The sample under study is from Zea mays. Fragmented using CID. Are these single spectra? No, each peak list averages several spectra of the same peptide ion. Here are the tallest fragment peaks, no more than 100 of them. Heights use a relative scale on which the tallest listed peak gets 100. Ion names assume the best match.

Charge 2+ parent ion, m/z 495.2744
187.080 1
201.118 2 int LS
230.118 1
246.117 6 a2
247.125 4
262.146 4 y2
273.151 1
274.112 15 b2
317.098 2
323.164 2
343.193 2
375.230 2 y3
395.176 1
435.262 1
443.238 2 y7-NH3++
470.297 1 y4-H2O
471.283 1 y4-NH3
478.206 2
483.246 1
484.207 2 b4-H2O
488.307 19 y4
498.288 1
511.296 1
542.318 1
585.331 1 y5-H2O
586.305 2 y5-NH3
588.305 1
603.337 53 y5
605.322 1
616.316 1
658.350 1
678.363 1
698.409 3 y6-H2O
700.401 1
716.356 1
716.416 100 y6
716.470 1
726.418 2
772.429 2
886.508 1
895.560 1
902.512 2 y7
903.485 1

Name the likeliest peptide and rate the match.
1) SWLDLLSR, 99%

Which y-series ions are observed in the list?
y2, y3, y4, y5, y6 and y7.

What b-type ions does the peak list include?
b2.

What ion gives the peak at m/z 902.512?
That's y7 at m/z 902.512, in other words the last 7 residues (WLDLLSR), charge 1+.